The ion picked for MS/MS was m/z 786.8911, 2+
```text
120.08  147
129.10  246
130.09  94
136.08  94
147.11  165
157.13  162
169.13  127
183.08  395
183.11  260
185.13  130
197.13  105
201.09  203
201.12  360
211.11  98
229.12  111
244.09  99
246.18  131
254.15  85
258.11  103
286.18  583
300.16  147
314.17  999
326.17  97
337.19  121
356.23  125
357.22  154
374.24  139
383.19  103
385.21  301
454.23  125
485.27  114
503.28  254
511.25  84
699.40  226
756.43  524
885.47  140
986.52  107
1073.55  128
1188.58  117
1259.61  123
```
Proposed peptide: [+42.0106]-SAIADSTEGPVEQVK
Confidence: 99%
Not ruled out: none found
Mods: acetylation on the N-terminus
Chemical formula: C66H109N17O27
Monoisotopic mass: 1571.7679 Da
Mass error: -0.1 ppm
Share of listed intensity explained: 90%
Cleavages seen: 12 of 14
Order taken from the database: S1-A2, P10-V11
Explained peaks:
147.11 → y(1)
246.18 → y(2)
374.24 → y(3)
503.28 → y(4)
699.40 → y(6)
756.43 → y(7)
885.47 → y(8)
986.52 → y(9)
1073.55 → y(10)
1188.58 → y(11)
1259.61 → y(12)
201.09 → b(2)
314.17 → b(3)
385.21 → b(4)
129.10 → y(1)-H2O
130.09 → y(1)-NH3
356.23 → y(3)-H2O
357.22 → y(3)-NH3
485.27 → y(4)-H2O
183.08 → b(2)-H2O
286.18 → a(3)
157.13 → internal AI-CO
169.13 → internal PV-CO
185.13 → internal AI
197.13 → internal PV
201.12 → internal VE-CO
211.11 → internal VE-H2O
229.12 → internal VE
254.15 → internal GPV
258.11 → internal EQ
300.16 → internal IAD
326.17 → internal PVE
383.19 → internal EGPV
454.23 → internal PVEQ

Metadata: The peptides come from proteins digested with trypsin. Recorded on Q Exactive.